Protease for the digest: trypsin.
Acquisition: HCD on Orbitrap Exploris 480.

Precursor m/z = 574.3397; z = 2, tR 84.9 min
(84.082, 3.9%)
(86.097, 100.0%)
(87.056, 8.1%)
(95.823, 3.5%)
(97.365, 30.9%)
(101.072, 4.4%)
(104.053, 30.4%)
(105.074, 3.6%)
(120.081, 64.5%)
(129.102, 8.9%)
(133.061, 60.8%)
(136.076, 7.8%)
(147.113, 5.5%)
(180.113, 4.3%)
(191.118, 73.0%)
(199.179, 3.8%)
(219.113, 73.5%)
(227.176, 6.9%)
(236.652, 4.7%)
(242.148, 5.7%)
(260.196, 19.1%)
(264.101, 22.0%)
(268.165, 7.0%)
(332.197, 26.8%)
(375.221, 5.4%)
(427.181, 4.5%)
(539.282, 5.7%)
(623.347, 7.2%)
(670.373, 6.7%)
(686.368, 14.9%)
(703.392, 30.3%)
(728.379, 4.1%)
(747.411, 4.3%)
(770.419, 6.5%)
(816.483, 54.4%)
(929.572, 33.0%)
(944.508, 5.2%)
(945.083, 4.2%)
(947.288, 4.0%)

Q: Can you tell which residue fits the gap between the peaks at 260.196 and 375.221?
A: Gap 115.025: aspartate (D), residue mass 115.027.

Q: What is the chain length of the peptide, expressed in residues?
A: A total of 10 residues.

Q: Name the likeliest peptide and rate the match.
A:
  AFLLQSLDLK: 99%

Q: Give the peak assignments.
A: {"immonium K-NH3": 84.082, "immonium L/I": 86.097, "immonium Q": 101.072, "immonium F": 120.081, "y1-H2O": 129.102, "y1": 147.113, "a2": 191.118, "internal LL-CO": 199.179, "b2": 219.113, "internal LL": 227.176, "internal LQ": 242.148, "y2": 260.196, "b3": 332.197, "y3": 375.221, "y6-NH3": 686.368, "y6": 703.392, "y7": 816.483, "y8": 929.572}

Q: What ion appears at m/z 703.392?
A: m/z 703.392 corresponds to y6, i.e. the last 6 residues (QSLDLK), charge 1+.